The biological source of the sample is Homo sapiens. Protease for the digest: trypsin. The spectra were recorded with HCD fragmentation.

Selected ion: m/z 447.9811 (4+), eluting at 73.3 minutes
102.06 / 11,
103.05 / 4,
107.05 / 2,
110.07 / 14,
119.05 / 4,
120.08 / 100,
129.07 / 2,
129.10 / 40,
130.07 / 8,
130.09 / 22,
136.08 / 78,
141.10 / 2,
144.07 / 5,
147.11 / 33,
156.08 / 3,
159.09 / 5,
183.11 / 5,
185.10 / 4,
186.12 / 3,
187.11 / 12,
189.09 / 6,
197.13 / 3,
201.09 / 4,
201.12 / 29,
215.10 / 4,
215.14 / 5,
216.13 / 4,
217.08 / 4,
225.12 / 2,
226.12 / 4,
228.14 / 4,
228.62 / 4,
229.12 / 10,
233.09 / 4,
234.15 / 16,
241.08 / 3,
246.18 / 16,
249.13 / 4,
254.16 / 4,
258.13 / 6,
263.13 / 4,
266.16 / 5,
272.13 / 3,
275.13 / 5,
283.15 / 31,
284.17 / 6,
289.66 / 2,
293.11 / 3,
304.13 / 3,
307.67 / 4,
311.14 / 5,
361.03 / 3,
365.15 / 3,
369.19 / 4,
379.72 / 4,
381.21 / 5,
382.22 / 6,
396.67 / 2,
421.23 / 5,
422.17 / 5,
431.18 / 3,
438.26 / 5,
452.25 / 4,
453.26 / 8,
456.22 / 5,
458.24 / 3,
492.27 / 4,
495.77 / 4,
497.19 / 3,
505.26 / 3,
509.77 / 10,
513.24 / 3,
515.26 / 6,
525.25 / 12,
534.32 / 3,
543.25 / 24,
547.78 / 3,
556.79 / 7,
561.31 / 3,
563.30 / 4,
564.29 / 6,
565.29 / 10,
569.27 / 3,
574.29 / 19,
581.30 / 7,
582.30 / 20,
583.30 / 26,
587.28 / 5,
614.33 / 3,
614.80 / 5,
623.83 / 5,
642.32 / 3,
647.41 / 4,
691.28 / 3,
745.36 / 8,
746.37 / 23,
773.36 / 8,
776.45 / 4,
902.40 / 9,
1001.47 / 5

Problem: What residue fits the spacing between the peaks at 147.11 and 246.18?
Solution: The observed gap, 99.07, agrees with the residue mass of valine (V), 99.07.

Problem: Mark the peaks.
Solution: y1 at 147.11 | y2 at 246.18 | y4 at 561.31 | y8^2 at 509.77 | y9^2 at 574.29 | y10^2 at 623.83 | b2 at 254.16 | b3 at 369.19 | b3^2 at 185.10 | b4 at 456.22 | b4^2 at 228.62 | b5 at 543.25 | b5^2 at 272.13 | b6 at 642.32 | b11^2 at 614.80 | y1-H2O at 129.10 | y1-NH3 at 130.09 | y9-H2O^2 at 565.29 | b5-H2O at 525.25 | b5-H2O^2 at 263.13 | b9-NH3^2 at 505.26 | a5 at 515.26 | a6 at 614.33 | int VRSD at 458.24 | Imm-E at 102.06 | Imm-W at 159.09

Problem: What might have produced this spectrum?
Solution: PRDSSVEVRSDWEVK, probability 0.99